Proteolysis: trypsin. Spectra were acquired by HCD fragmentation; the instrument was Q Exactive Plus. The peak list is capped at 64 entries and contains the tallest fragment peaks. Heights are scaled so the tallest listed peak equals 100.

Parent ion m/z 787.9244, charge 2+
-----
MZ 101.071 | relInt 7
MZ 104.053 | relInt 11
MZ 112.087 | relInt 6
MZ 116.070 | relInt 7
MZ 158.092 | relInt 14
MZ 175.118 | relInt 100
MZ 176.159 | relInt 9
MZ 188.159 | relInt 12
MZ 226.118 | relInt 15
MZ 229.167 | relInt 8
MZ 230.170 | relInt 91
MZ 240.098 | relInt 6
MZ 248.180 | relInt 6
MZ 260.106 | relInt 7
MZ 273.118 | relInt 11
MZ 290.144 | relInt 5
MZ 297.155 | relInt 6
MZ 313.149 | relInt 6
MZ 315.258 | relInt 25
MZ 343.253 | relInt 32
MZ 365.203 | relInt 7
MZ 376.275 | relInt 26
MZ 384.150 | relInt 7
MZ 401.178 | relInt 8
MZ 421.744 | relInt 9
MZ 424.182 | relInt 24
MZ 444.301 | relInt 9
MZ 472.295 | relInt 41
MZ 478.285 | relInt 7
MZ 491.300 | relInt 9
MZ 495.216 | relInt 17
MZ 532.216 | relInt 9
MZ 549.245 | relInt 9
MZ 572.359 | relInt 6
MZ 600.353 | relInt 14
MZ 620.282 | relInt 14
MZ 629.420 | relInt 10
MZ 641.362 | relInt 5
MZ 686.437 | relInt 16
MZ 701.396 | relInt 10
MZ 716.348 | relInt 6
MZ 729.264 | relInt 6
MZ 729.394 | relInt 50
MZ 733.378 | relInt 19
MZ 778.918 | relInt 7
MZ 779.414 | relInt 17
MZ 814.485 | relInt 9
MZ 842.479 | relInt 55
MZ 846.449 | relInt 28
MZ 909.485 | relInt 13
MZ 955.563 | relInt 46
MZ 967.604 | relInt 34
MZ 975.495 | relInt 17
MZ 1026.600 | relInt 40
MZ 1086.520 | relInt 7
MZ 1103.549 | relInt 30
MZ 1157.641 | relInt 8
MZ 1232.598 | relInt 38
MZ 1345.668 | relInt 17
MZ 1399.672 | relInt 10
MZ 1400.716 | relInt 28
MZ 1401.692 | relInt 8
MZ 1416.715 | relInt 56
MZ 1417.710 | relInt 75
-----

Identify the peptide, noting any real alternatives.
  (+229.16)-LEQELLAMQDR: 99%

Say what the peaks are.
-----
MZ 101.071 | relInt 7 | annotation imm Q
MZ 104.053 | relInt 11 | annotation imm M
MZ 112.087 | relInt 6 | annotation imm R-NH3
MZ 116.070 | relInt 7 | annotation ?
MZ 158.092 | relInt 14 | annotation y1-NH3+
MZ 175.118 | relInt 100 | annotation y1+
MZ 176.159 | relInt 9 | annotation ?
MZ 188.159 | relInt 12 | annotation ?
MZ 226.118 | relInt 15 | annotation ?
MZ 229.167 | relInt 8 | annotation ?
MZ 230.170 | relInt 91 | annotation whole tag
MZ 240.098 | relInt 6 | annotation ?
MZ 248.180 | relInt 6 | annotation ?
MZ 260.106 | relInt 7 | annotation MQ internal
MZ 273.118 | relInt 11 | annotation y2-NH3+
MZ 290.144 | relInt 5 | annotation y2+
MZ 297.155 | relInt 6 | annotation ?
MZ 313.149 | relInt 6 | annotation ?
MZ 315.258 | relInt 25 | annotation a1+
MZ 343.253 | relInt 32 | annotation b1+
MZ 365.203 | relInt 7 | annotation ?
MZ 376.275 | relInt 26 | annotation ?
MZ 384.150 | relInt 7 | annotation ?
MZ 401.178 | relInt 8 | annotation y3-NH3+
MZ 421.744 | relInt 9 | annotation ?
MZ 424.182 | relInt 24 | annotation ?
MZ 444.301 | relInt 9 | annotation a2+
MZ 472.295 | relInt 41 | annotation b2+
MZ 478.285 | relInt 7 | annotation ?
MZ 491.300 | relInt 9 | annotation ?
MZ 495.216 | relInt 17 | annotation ?
MZ 532.216 | relInt 9 | annotation y4-NH3+
MZ 549.245 | relInt 9 | annotation y4+
MZ 572.359 | relInt 6 | annotation a3+
MZ 600.353 | relInt 14 | annotation b3+
MZ 620.282 | relInt 14 | annotation y5+
MZ 629.420 | relInt 10 | annotation ?
MZ 641.362 | relInt 5 | annotation ?
MZ 686.437 | relInt 16 | annotation ?
MZ 701.396 | relInt 10 | annotation a4+
MZ 716.348 | relInt 6 | annotation ?
MZ 729.264 | relInt 6 | annotation ?
MZ 729.394 | relInt 50 | annotation b4+
MZ 733.378 | relInt 19 | annotation ?
MZ 778.918 | relInt 7 | annotation precursor-H2O++
MZ 779.414 | relInt 17 | annotation precursor-NH3++
MZ 814.485 | relInt 9 | annotation a5+
MZ 842.479 | relInt 55 | annotation b5+
MZ 846.449 | relInt 28 | annotation y7+
MZ 909.485 | relInt 13 | annotation ?
MZ 955.563 | relInt 46 | annotation b6+
MZ 967.604 | relInt 34 | annotation ?
MZ 975.495 | relInt 17 | annotation y8+
MZ 1026.600 | relInt 40 | annotation b7+
MZ 1086.520 | relInt 7 | annotation y9-NH3+
MZ 1103.549 | relInt 30 | annotation y9+
MZ 1157.641 | relInt 8 | annotation b8+
MZ 1232.598 | relInt 38 | annotation y10+
MZ 1345.668 | relInt 17 | annotation ?
MZ 1399.672 | relInt 10 | annotation ?
MZ 1400.716 | relInt 28 | annotation b10+
MZ 1401.692 | relInt 8 | annotation ?
MZ 1416.715 | relInt 56 | annotation ?
MZ 1417.710 | relInt 75 | annotation ?
-----

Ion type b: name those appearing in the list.
b1, b2, b3, b4, b5, b6, b7, b8 and b10.

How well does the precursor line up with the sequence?
Referenced to the computed m/z of 787.9241, the error is +0.4 ppm.

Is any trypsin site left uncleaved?
There are none.